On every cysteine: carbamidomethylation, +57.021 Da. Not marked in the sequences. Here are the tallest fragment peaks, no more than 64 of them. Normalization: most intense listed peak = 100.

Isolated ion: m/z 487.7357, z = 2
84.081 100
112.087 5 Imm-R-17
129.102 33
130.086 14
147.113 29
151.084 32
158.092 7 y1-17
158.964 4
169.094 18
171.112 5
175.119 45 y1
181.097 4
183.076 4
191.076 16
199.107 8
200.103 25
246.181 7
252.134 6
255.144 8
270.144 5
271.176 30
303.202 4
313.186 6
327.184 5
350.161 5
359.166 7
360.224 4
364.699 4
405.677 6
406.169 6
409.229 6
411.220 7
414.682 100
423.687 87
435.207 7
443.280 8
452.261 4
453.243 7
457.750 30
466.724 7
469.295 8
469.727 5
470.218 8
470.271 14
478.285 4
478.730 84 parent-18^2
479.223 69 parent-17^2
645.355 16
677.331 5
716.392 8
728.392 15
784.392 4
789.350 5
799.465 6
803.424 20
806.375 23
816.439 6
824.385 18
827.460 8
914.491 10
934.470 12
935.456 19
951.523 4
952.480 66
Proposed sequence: RQQEEER
Reliability: 0.60
Measured neutral mass: 973.457 Da

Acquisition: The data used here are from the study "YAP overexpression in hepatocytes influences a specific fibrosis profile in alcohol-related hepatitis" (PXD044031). The biological material was derived from Homo sapiens. Conditions of this sample: material: liver tissue; extract: insoluble fraction (RIPA pellet re-extraction). Protease used: trypsin. The instrument was Q Exactive Plus, and the fragmentation method was HCD.